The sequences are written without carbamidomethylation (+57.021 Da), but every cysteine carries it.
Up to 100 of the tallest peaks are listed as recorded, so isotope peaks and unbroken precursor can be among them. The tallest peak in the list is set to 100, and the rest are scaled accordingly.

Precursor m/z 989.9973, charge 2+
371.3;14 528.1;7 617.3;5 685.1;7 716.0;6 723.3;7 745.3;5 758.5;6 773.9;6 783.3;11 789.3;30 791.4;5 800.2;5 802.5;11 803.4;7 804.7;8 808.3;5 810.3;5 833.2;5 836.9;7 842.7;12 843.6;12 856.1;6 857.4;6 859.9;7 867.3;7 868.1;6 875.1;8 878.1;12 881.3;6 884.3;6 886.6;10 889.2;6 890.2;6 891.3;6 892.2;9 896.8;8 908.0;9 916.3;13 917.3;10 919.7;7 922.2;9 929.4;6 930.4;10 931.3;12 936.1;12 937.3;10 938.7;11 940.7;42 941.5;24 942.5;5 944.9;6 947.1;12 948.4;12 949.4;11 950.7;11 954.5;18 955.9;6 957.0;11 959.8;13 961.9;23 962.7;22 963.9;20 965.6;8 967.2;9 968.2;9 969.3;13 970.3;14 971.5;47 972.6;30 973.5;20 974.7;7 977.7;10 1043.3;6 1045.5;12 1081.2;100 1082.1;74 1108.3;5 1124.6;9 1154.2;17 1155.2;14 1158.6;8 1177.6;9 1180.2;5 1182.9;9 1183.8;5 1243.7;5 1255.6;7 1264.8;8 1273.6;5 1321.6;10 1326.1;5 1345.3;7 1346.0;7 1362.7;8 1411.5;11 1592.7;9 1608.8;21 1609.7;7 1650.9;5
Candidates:
  TQVTVEYLNEGGAM[+15.9949]VPVR, probability 90%
Modifications: oxidation on M14
Monoisotopic mass: 1977.9830 Da
Assignments: 371.3 [y3] | 617.3 [y5] | 745.3 [y7] | 802.5 [y8] | 916.3 [b8-H2O] | 931.3 [y9] | 1045.5 [y10] | 1158.6 [y11] | 1177.6 [b10] | 1273.6 [b12-H2O] | 1321.6 [y12] | 1362.7 [b13] | 1608.8 [b15] | 1609.7 [b15 13C] | 1650.9 [y15]

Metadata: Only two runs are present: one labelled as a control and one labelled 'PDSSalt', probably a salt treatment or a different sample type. The protease used was trypsin. Fragmentation type: CID. Fragment m/z values are accurate only to about 0.5.